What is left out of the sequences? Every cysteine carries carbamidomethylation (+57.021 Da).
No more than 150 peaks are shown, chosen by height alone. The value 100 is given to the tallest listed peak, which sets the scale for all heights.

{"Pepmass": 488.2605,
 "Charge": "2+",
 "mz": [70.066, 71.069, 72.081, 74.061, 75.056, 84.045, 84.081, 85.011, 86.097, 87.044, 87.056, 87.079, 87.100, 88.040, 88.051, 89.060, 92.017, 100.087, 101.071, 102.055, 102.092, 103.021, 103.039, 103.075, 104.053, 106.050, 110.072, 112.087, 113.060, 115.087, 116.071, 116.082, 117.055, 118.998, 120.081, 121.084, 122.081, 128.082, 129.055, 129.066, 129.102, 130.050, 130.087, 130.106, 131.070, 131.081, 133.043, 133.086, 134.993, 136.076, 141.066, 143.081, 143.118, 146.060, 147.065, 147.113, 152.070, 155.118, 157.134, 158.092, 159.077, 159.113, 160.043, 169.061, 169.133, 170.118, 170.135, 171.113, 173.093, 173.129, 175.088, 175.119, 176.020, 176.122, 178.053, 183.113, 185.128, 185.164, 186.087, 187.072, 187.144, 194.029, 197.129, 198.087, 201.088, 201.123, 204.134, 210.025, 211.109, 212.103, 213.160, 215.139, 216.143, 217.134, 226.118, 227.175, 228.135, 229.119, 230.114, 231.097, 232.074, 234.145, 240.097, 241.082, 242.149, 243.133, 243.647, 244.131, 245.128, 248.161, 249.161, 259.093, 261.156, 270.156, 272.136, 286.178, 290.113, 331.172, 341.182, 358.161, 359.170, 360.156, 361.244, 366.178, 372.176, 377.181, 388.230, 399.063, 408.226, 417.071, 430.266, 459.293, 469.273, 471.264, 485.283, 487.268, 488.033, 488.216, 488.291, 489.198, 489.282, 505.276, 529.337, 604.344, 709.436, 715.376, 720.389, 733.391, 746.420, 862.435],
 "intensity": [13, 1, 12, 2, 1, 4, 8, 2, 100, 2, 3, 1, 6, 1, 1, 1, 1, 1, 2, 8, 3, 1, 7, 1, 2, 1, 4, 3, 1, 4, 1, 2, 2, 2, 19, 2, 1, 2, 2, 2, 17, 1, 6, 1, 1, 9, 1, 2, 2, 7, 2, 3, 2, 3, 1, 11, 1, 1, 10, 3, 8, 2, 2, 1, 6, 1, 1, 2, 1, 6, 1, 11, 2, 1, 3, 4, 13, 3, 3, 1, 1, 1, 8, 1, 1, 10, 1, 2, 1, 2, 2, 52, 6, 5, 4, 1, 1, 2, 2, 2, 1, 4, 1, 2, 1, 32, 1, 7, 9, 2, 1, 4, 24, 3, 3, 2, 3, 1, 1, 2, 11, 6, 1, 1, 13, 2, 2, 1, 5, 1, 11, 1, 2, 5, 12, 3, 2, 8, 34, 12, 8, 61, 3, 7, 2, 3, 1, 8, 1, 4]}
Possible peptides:
  LEEVPFNK: near certain, 99%
Matched intensity: 59%; Backbone bonds with an ion: 7 of 7; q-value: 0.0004; Neutral mass: 974.506 Da; Order not fixed by the main ion series: none
Marked peaks: Imm-P (70.066); Imm-P isotope (71.069); Imm-V (72.081); Imm-E-H2O (84.045); Imm-K-NH3 (84.081); Imm-L/I (86.097); Imm-N (87.056); Imm-E (102.055); Imm-F (120.081); Imm-F isotope (121.084); y1-H2O+ (129.102); y1-NH3+ (130.087); y1-H2O+ isotope (130.106); y1+ (147.113); int. VP-CO (169.133); int. VP-CO isotope (170.135); int. VP (197.129); int. EV-CO (201.123); int. EV-H2O (211.109); a2+ (215.139); a2+ isotope (216.143); int. PF-CO (217.134); int. EV (229.119); int. EE-CO (231.097); int. EE-H2O (241.082); b2+ (243.133); y2-NH3+ (244.131); int. PF (245.128); int. EE (259.093); y2+ (261.156); int. EEV (358.161); int. PFN (359.170); b3+ (372.176); y3+ (408.226); y4-H2O+ (487.268); y4+ (505.276); y5+ (604.344); b6+ (715.376); y6+ (733.391); y7+ (862.435)

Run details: Organisms in this study: Chlamydomonas reinhardtii and Saccharomyces cerevisiae. Conditions of this sample: material: cell lysate; medium: full medium with 2% glucose; extract: GFP-Trap co-immunoprecipitation, on-bead tryptic digest. Enzymatic digestion was performed using trypsin. The instrument in this experiment was Q Exactive HF. Peaks come from MaxQuant's processed lists, in which most multiply charged fragments are given as 1+.